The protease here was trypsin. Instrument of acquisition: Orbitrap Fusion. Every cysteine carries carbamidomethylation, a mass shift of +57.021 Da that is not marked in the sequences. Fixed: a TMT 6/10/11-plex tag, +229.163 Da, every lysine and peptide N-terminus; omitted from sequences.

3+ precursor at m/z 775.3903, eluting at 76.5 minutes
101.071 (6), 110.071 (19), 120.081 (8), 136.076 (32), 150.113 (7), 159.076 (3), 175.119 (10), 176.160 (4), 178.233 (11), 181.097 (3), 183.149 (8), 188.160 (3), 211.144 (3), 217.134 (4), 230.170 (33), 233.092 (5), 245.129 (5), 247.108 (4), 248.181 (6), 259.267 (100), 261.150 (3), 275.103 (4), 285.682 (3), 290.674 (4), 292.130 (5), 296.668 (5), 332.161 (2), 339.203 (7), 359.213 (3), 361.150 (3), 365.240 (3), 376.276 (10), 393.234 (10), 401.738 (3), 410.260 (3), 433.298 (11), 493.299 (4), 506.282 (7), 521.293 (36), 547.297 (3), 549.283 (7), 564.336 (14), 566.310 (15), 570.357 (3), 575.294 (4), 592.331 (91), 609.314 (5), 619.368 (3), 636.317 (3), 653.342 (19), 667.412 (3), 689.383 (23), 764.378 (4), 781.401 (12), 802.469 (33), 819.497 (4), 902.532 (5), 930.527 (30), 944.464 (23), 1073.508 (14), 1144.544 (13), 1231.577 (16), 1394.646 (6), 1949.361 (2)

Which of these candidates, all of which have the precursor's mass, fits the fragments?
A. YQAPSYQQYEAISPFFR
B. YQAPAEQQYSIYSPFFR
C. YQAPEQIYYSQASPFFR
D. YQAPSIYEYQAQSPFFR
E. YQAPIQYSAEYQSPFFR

Answer: E
Matched b and y ions stand at 7 for A, 7 for B, 7 for C, 8 for D and 15 for E.

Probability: 0.99
Ion assignments: 101.071 imm Q; 120.081 imm F; 136.076 imm Y; 159.076 int(SA); 175.119 y1; 183.149 int(PI-CO); 211.144 int(PI); 217.134 int(PF-CO); 230.170 whole tag; 245.129 int(PF); 292.130 int(QY); 332.161 int(SPF); 339.203 int(PIQ); 365.240 a1; 393.234 b1; 493.299 a2; 521.293 b2; 549.283 y4-NH3; 564.336 a3; 566.310 y4; 592.331 b3; 636.317 y5-NH3; 653.342 y5; 689.383 b4; 764.378 y6-NH3; 781.401 y6; 802.469 b5; 902.532 a6; 930.527 b6; 944.464 y7; 1073.508 y8; 1144.544 y9; 1231.577 y10; 1394.646 y11